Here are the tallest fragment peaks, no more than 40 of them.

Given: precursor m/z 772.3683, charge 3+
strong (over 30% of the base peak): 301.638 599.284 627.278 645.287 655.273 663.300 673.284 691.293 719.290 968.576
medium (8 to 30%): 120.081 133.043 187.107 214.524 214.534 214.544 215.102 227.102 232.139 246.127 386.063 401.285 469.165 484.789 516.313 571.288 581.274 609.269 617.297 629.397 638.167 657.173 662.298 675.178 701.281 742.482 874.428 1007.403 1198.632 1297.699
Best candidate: C[Carbamidomethyl]LSC[Carbamidomethyl]PDAVDVDDPELLDLLR 90%
PTMs: carbamidomethylation on C1 and carbamidomethylation on C4
Elemental formula: C97H159N25O36S2
Protein: T-kininogen 1 isoform X1 (kng1.S, A0A8J1KTU5)
Protein's organism: Xenopus laevis
Observed mass: 2314.083 Da
Peaks accounted for:
401.29	y3
516.31	y4
629.40	y5
742.48	y6
968.58	y8
484.79	y8^2
1198.63	y10
1297.70	y11
133.04	a1
246.13	a2

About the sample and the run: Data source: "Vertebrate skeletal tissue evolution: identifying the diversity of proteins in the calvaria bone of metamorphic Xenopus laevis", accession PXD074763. Material from Xenopus laevis was analysed. The sample: material: calvaria bone (frontoparietal); time: stage NF60 (metamorphic tadpole). Digested with trypsin. Spectra were acquired by HCD fragmentation; the instrument was Q Exactive HF-X.